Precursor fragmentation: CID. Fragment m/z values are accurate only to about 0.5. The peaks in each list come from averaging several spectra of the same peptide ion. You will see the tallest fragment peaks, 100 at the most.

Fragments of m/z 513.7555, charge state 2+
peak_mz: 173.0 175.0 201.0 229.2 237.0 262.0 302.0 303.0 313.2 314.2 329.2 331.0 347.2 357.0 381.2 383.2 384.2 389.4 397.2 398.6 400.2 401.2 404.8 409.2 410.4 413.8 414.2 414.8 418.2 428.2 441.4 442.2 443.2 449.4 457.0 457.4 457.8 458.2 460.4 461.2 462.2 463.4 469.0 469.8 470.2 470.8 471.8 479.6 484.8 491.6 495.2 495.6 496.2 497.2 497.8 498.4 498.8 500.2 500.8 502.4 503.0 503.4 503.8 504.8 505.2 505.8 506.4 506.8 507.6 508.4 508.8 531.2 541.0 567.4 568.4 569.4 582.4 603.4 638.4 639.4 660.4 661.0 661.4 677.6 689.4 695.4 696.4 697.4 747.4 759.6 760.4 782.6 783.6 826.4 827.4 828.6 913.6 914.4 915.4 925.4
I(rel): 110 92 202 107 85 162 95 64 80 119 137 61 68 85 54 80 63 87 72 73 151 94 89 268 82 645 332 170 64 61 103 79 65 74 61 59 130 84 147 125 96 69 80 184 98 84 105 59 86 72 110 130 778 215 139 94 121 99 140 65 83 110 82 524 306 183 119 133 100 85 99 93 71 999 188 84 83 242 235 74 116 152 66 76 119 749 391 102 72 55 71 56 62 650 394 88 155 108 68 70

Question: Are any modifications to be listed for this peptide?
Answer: No, none.

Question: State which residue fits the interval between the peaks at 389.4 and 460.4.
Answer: The spacing of 71.0 matches alanine (A), whose residue mass is 71.0.

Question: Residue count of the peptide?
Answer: 10 residues in total.

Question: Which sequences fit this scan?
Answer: ISMGAASFSR
Certainty: 99%

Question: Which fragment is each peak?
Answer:
175.0 → y(1)
201.0 → b(2)
262.0 → y(2)
314.2 → b(3)-H2O
389.4 → b(4)
409.2 → y(3)
410.4 → y(3) M+1
413.8 → y(8)++
457.4 → y(9)++
460.4 → b(5)
496.2 → y(4)
497.2 → y(4) M+1
504.8 → parent-H2O++
531.2 → b(6)
567.4 → y(5)
568.4 → y(5) M+1
638.4 → y(6)
639.4 → y(6) M+1
695.4 → y(7)
696.4 → y(7) M+1
747.4 → b(8)-H2O
826.4 → y(8)
827.4 → y(8) M+1
913.6 → y(9)
914.4 → y(9) M+1

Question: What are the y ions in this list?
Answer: y1, y2, y3, y4, y5, y6, y7, y8 and y9.